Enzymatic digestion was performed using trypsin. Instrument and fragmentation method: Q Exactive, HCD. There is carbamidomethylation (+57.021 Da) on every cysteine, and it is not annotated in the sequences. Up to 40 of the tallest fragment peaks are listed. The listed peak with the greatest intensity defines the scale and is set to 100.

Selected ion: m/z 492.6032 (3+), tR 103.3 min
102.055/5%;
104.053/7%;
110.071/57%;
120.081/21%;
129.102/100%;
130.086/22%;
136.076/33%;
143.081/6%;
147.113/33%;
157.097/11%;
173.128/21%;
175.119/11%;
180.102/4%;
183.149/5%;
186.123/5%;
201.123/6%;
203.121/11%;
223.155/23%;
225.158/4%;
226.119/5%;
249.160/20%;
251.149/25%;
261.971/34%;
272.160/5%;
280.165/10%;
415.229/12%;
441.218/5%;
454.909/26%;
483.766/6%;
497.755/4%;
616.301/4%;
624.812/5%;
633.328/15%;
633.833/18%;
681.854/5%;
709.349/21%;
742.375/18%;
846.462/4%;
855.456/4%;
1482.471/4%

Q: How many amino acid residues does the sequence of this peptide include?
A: Peptide length = 14 residues.

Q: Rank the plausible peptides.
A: LPSIALHQNSPGNK [99%]

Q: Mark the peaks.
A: 110.07 imm. H | 129.10 y_1-18 | 130.09 y_1-17 | 147.11 y_1 | 183.15 a_2 | 272.16 int SIA | 280.17 b_3-18 | 415.23 y_4 | 441.22 y_8^2+ | 454.91 y_13^3+ | 497.76 y_9^2+ | 616.30 y_6 | 624.81 y_12-17^2+ | 633.33 y_12^2+ | 633.83 y_12^2+ isotope | 681.85 y_13^2+